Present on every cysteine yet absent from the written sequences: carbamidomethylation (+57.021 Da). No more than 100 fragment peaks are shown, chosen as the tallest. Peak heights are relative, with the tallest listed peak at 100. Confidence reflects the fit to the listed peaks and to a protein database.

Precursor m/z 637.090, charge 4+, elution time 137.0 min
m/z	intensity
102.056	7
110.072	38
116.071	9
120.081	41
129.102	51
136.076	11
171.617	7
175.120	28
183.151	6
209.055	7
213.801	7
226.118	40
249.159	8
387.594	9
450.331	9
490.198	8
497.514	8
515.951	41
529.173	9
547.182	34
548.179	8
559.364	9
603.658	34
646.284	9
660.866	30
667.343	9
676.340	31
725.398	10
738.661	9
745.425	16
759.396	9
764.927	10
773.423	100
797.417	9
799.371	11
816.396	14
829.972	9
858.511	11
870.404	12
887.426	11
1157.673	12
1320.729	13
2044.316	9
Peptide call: VM[Oxidation]ENVGLGALPQYGELLADKQKR, probability 99%
Formula: C111H185N31O35S; Matched intensity: 51%; Cleavages seen: 11 of 22; From protein: B-cell lymphoma/leukemia 11B (BCL11B, Q9C0K0); Stretches of unproven order: V1-N4, V5-G6, L7-G8, P11-Q12, G14-L16, A18-D19, K20-K22
Assigned peaks: immonium E (102.056), immonium Y (136.076), y(1)+ (175.120), internal-PQ (226.118), b(4)+ (490.198), y(13)+++ (515.951), y(4)+ (559.364), b(6)+ (646.284), y(11)++ (660.866), y(6)+ (745.425), y(13)++ (773.423), b(8)-NH3+ (799.371), b(8)+ (816.396), y(14)++ (829.972), y(7)+ (858.511), b(9)-NH3+ (870.404), b(9)+ (887.426), y(10)+ (1157.673), y(11)+ (1320.729)

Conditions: organism=Homo sapiens. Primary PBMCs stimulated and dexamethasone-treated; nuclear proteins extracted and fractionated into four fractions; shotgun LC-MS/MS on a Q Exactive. The sample: material: peripheral blood mononuclear cells; treatment: inflammatory stimulation plus dexamethasone; extract: nuclear proteins; method: Q Exactive LC-MS/MS. Digestion was done with trypsin. These are HCD spectra.